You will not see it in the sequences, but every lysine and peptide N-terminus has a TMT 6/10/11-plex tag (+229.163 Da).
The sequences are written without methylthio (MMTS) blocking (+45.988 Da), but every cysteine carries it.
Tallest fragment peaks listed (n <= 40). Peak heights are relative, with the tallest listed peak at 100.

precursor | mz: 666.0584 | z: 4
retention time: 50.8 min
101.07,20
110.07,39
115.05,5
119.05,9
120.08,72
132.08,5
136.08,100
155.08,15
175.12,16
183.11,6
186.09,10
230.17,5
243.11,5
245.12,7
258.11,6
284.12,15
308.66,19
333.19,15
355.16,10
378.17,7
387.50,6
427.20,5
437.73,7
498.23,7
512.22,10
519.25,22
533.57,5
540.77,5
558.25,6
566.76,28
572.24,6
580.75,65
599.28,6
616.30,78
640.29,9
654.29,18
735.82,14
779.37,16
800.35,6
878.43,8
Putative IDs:
1. TREEECHFYAGGQVYPGEASR (prob. 99%)
Elemental formula: C111[13C]4H170N31[15N]O37S2 | Monoisotopic mass: 2660.1951 Da | Precursor error: +3.5 ppm | Bond coverage: 12 of 20 | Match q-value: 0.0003 | Measured neutral mass: 2660.204 Da | Order taken from the database: T1-E5, A10-G11, G12-Q13, G17-E18, A19-S20
Peak labels:
136.08 imm. Y
616.30 y6
120.08 imm. F
580.75 b7(2+)
110.07 imm. H
519.25 y5
101.07 imm. Q
308.66 y6(2+)
654.29 b8(2+)
175.12 y1
779.37 y7
333.19 y3
155.08 internal PG
284.12 internal PGE
735.82 b9(2+)
355.16 internal PGEA
186.09 internal GQ
512.22 b6(2+)
878.43 y8
245.12 y2-17
437.73 b5(2+)
387.50 b7(3+)
572.24 b7-17(2+)
599.28 y6-17
258.11 internal GEA
230.17 cleaved tag
115.05 internal GG
533.57 b11(3+)
243.11 internal GGQ

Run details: This one is from Oryctolagus cuniculus. Experimental condition: strain: New Zealand White; material: left ventricular myocardium; tmt channels: daunorubicin-treated and saline control, 3 animals each. The digestion used trypsin. Instrument: Q Exactive, HCD.